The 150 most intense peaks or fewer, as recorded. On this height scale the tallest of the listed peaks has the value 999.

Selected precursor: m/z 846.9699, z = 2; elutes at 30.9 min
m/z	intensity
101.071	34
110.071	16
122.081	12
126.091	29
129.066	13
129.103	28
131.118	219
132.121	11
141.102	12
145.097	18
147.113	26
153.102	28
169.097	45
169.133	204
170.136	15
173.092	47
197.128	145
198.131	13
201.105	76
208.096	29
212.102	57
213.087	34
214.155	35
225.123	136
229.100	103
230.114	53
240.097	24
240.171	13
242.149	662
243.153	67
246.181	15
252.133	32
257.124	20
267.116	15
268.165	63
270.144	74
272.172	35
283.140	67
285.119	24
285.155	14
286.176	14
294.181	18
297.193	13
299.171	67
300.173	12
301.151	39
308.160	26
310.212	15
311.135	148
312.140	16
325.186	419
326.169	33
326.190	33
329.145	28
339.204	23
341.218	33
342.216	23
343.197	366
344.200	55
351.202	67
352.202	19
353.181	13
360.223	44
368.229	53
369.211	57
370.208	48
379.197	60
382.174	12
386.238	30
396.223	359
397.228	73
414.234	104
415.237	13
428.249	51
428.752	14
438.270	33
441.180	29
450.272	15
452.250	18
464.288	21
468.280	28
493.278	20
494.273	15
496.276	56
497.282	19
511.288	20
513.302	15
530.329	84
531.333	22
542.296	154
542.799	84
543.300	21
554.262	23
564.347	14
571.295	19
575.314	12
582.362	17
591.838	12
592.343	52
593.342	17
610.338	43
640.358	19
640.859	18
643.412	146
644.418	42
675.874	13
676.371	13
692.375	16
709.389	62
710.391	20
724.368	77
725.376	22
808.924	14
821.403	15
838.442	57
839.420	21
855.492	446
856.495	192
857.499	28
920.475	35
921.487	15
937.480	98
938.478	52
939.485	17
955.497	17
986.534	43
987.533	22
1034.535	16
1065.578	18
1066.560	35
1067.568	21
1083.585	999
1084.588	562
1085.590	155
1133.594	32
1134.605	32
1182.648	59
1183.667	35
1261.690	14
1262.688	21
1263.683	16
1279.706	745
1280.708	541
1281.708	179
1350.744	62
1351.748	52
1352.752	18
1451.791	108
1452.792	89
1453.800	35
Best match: LQTAPVPMPDLK[Acetyl]NVK (confidence 90%)
Modifications: acetylation on K12
Elemental formula: C76H129N19O22S
Mass error: -1.6 ppm
Share of listed intensity explained: 84%
Source protein: Microtubule-associated protein tau (MAPT, P10636)
Protein's organism: Homo sapiens
Peak annotations:
101.07 Q immonium
126.09 K(ac)-NH3 immonium
129.10 y1-H2O
141.10 int AP-CO
145.10 int TA-CO
147.11 y1
169.10 int AP
169.13 int PV-CO
170.14 int PV-CO 13C
173.09 int TA
197.13 int PV
198.13 int PV 13C
201.11 int PM-CO
212.10 int QT-H2O
213.09 int PD
214.16 a2
225.12 b2-NH3
229.10 int PM
230.11 int QT
242.15 b2
243.15 b2 13C
246.18 y2
252.13 int TAP-H2O
268.17 int APV
270.14 int TAP
283.14 int QTA-H2O
285.16 int K[Acetyl]N
294.18 int PVP
301.15 int QTA
325.19 b3-H2O
326.17 b3-NH3
326.19 b3-H2O 13C
342.22 y3-H2O
343.20 b3
344.20 b3 13C
360.22 y3
369.21 int TAPV
386.24 a4
396.22 b4-H2O
397.23 b4-H2O 13C
414.23 b4
415.24 b4 13C
428.25 y7++
428.75 y7++ 13C
441.18 int PMPD
493.28 b5-H2O
496.28 int PDLK[Acetyl]
497.28 int PDLK[Acetyl] 13C
511.29 b5
513.30 y4-NH3
530.33 y4
531.33 y4 13C
542.30 y9++
542.80 y9++ 13C
543.30 y9++ 13C2
554.26 int PMPDL
592.34 b6-H2O
593.34 b6-H2O 13C
640.36 y11++
640.86 y11++ 13C
643.41 y5
644.42 y5 13C
675.87 y12++
676.37 y12++ 13C
709.39 int PDLK[Acetyl]NV
710.39 int PDLK[Acetyl]NV 13C
724.37 int PMPDLK[Acetyl]
725.38 int PMPDLK[Acetyl] 13C
838.44 b8
855.49 y7
856.50 y7 13C
857.50 y7 13C2
986.53 y8
987.53 y8 13C
1065.58 y9-H2O
1066.56 y9-NH3
1067.57 y9-NH3 13C
1083.59 y9
1084.59 y9 13C
1085.59 y9 13C2
1182.65 y10
1261.69 y11-H2O
1262.69 y11-NH3
1263.68 y11-NH3 13C
1279.71 y11
1280.71 y11 13C
1281.71 y11 13C2
1350.74 y12
1351.75 y12 13C
1352.75 y12 13C2
1451.79 y13
1452.79 y13 13C
1453.80 y13 13C2

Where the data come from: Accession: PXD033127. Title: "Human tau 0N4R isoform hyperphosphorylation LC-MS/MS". This one is from Homo sapiens. The sample: material: recombinant tau 0N4R protein; genotype: wild type tau; treatment: PKA then GSK-3beta phosphorylation. The peptides result from digestion with trypsin. Acquired on Q Exactive.